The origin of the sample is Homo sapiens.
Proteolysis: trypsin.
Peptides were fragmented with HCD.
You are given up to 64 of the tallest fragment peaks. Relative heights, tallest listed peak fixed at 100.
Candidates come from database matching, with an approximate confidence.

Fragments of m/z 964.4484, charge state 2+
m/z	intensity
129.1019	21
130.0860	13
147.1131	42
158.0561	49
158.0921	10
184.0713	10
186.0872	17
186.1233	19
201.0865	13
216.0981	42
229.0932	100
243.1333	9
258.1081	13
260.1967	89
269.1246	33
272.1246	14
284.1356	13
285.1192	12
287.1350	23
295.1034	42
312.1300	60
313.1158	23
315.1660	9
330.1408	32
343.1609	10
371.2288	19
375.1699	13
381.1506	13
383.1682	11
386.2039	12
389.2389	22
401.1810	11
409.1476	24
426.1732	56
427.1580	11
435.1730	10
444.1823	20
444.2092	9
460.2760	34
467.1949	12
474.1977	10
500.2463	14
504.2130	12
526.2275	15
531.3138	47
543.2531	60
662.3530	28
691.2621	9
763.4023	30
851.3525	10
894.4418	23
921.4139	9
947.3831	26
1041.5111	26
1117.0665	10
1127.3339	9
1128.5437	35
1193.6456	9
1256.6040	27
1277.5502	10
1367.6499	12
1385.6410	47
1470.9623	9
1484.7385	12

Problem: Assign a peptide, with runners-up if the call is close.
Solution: [+43.0058]-NATNVEQSFMTMAAEIK
Est. probability: 0.99
Other possibilities: none close

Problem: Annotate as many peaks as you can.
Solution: 129.1019 [y1-H2O] | 130.0860 [y1-NH3] | 147.1131 [y1] | 158.0561 [b1] | 201.0865 [AE internal] | 216.0981 [TN internal] | 229.0932 [b2] | 243.1333 [EI internal] | 258.1081 [EQ internal] | 260.1967 [y2] | 269.1246 [ATN-H2O internal] | 272.1246 [AAE internal] | 287.1350 [ATN internal] | 312.1300 [b3-H2O] | 313.1158 [b3-NH3] | 315.1660 [TNV internal] | 330.1408 [b3] | 343.1609 [NVE internal] | 371.2288 [y3-H2O] | 375.1699 [TMAA internal] | 386.2039 [ATNV internal] | 389.2389 [y3] | 426.1732 [b4-H2O] | 427.1580 [b4-NH3] | 435.1730 [MTMA internal] | 444.1823 [b4] | 444.2092 [TNVE internal] | 460.2760 [y4] | 467.1949 [SFMT internal] | 526.2275 [b5-NH3] | 531.3138 [y5] | 543.2531 [b5] | 662.3530 [y6] | 763.4023 [y7] | 894.4418 [y8] | 1041.5111 [y9] | 1128.5437 [y10] | 1256.6040 [y11] | 1385.6410 [y12]

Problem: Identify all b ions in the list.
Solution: b1, b2, b3, b4 and b5.